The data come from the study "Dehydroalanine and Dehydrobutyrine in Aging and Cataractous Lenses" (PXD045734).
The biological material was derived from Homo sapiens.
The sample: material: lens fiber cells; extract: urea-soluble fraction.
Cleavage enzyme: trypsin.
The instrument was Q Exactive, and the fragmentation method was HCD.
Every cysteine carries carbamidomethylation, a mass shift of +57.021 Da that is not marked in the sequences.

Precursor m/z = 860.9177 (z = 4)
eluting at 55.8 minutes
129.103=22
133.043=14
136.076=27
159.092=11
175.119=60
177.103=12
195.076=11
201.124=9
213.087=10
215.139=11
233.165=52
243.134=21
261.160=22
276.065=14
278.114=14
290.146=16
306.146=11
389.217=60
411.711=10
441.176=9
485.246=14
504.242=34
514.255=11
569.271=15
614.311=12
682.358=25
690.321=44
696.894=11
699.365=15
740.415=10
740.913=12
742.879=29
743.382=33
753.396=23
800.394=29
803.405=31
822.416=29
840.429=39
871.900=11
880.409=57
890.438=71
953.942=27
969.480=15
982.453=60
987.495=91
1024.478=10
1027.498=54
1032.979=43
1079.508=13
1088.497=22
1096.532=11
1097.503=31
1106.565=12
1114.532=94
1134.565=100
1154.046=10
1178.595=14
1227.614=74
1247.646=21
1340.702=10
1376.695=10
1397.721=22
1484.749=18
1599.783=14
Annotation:
175.119,y1 +R
290.146,y2 +D
389.217,y3 +V
504.242,y4 +D
690.321,y5 +W
803.405,y6 +L
890.438,y7 +S
1027.498,y8 +H
514.255,y8^2
1114.532,y9 +S
1227.614,y10 +L
614.311,y10^2
1340.702,y11 +I
1397.721,y12 +G
699.365,y12^2
1484.749,y13 +S
742.879,y13^2
1599.783,y14 +D
800.394,y14^2
880.409,y15^2 +C
953.942,y16^2 +F
982.453,y17^2 +G
1032.979,y18^2 +T
1097.503,y19^2 +E
1154.046,y20^2 +I
569.271,b4
682.358,b5 +I
753.396,b6 +A
840.429,b7 +S
987.495,b8 +F
1134.565,b9 +F
1247.646,b10 +I
1376.695,b11 +E
871.900,y15-NH3^2
1088.497,y19-H2O^2
822.416,b7-H2O
411.711,b7-H2O^2
969.480,b8-H2O
485.246,b8-H2O^2
1106.565,a9
201.124,internal LS
215.139,internal IE-CO
233.165,internal FI-CO
243.134,internal IE
261.160,internal FI
276.065,internal CD
278.114,internal YN
306.146,internal ASF
441.176,internal YNY
133.043,imm. C(cam)
136.076,imm. Y
159.092,imm. W
743.382,y13^2+i
Top hit: KYNYIASFFIETGFCDSGILSHSLWDVDR
ID confidence: fairly high
Modified residues: only the fixed ones
Molecular formula: C158H226N38O47S
Calculated monoisotopic mass: 3439.6183 Da
Explained intensity: 92%
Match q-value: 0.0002
From protein: Lengsin (LGSN, Q5TDP6)